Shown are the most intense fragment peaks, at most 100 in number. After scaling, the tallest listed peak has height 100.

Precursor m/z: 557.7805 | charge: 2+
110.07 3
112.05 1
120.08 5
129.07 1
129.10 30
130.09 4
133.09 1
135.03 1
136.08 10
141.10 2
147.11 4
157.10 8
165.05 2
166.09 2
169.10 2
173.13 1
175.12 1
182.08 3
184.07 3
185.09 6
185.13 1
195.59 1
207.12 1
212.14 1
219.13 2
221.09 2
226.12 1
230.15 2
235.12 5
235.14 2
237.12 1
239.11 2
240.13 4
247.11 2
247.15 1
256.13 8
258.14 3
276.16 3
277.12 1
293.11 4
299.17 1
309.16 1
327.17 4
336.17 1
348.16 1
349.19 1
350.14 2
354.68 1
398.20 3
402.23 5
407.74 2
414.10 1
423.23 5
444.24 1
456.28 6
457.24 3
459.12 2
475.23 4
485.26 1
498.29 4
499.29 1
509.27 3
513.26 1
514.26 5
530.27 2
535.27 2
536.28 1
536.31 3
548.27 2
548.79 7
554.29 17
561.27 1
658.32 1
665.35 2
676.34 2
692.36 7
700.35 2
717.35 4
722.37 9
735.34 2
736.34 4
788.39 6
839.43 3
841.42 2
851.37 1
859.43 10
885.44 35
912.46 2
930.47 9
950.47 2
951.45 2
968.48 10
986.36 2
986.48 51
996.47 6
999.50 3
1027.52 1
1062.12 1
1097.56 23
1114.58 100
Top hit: SPAAAYPHTSL - 99%
Mods: none; Error: +0.9 ppm; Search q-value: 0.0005; From protein: Arginine-glutamic acid dipeptide repeats protein (RERE, Q9P2R6); Residues: 888-898; Residues whose order the peaks leave open: H8-T9, S10-L11
What each peak is:
y2: 219.13
y4: 457.24
y5: 554.29
y6: 717.35
y7: 788.39
y8: 859.43
y9: 930.47
y10: 1027.52
y10^2: 514.26
b2: 185.09
b3: 256.13
b4: 327.17
b5: 398.20
b6: 561.27
b7: 658.32
y5-H2O: 536.28
y8-H2O: 841.42
y9-H2O: 912.46
b4-H2O: 309.16
a2: 157.10
a4: 299.17
imm(H): 110.07
imm(Y): 136.08
Another precursor seems to contribute: KTYGEIFEK (2+), giving y1 147.11, b2 230.15, y2 276.16, y3 423.23, y4 536.31, y5 665.35, b6 692.36, y6 722.37, b7 839.43, y7 885.44, b8 968.48, y8 986.48

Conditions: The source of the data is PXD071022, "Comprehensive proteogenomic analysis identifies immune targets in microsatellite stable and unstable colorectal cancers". Organism: Homo sapiens. Proteolytic digestion was not part of the sample preparation. Source instrument: Orbitrap Ascend.